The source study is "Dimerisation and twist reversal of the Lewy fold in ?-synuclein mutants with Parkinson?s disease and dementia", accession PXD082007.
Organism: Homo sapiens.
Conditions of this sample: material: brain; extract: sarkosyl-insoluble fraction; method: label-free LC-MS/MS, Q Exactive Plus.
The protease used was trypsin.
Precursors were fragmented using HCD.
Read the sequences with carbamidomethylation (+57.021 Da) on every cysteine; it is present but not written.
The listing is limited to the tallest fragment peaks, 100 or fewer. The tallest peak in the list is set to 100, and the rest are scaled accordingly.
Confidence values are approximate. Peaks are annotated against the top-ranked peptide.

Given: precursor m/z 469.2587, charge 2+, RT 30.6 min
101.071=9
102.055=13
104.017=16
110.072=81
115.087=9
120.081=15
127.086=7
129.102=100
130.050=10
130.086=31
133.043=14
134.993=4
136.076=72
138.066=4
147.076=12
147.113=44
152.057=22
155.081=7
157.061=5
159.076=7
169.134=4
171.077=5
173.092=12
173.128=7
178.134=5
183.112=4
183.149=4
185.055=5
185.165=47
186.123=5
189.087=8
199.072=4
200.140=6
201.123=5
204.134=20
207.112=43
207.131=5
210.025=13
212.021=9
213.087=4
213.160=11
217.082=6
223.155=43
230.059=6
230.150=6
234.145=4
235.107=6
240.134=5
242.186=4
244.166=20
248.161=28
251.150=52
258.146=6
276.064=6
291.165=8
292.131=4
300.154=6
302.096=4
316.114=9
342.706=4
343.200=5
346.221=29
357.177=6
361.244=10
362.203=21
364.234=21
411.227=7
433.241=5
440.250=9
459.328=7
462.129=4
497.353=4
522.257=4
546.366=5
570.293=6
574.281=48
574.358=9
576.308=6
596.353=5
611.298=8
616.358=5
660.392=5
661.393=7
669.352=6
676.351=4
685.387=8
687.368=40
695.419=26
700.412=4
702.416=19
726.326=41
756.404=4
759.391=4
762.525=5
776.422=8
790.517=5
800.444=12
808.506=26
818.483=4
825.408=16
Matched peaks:
y1 +K: 147.113
y2 +G: 204.134
y3 +S: 291.165
y4 +A: 362.203
y6 +PD: 574.281
y7 +I: 687.368
y8 +L: 800.444
b2 +HL: 251.150
b3 +I: 364.234
b5 +PD: 576.308
y1-H2O: 129.102
y1-NH3: 130.086
y2-H2O: 186.123
y4-NH3^2: 173.092
y7-H2O: 669.352
b3-H2O: 346.221
a2: 223.155
imm. H: 110.072
Assignment: HLIPDASGK - very strong, 99%
PTMs: none | Precursor error: -0.0 ppm | Cleavages seen: 7 of 8 | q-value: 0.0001 | Observed mass: 936.503 Da